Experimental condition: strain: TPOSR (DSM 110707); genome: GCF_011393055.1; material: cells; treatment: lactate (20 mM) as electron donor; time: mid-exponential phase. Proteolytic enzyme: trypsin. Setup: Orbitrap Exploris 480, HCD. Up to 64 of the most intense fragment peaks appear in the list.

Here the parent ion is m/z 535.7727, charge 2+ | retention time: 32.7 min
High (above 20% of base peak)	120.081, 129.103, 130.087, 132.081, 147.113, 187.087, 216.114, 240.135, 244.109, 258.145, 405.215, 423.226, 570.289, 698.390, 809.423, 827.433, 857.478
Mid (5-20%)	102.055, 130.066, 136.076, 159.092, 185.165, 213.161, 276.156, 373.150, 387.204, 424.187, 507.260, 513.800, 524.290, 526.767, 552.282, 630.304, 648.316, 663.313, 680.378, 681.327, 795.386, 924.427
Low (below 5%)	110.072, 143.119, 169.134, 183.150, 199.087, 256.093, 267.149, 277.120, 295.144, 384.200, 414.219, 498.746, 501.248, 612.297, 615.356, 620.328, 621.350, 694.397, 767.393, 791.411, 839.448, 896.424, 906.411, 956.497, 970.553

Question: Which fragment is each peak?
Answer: 147.113 y1; 276.156 y2; 423.226 y3; 570.289 y4; 698.390 y5; 827.433 y6; 414.219 y6(2+); 507.260 y7(2+); 244.109 b2; 373.150 b3; 501.248 b4; 648.316 b5; 795.386 b6; 924.427 b7; 129.103 y1-H2O; 130.087 y1-NH3; 258.145 y2-H2O; 405.215 y3-H2O; 552.282 y4-H2O; 680.378 y5-H2O; 809.423 y6-H2O; 498.746 y7-NH3(2+); 630.304 b5-H2O; 906.411 b7-H2O; 216.114 a2; 767.393 a6; 526.767 precursor-H2O(2+); 267.149 internal FF-CO; 277.120 internal FE; 295.144 internal FF; 424.187 internal FFE; 102.055 Imm-E; 120.081 Imm-F; 159.092 Imm-W

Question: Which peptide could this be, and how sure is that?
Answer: GWEKFFEK
Match confidence: almost certain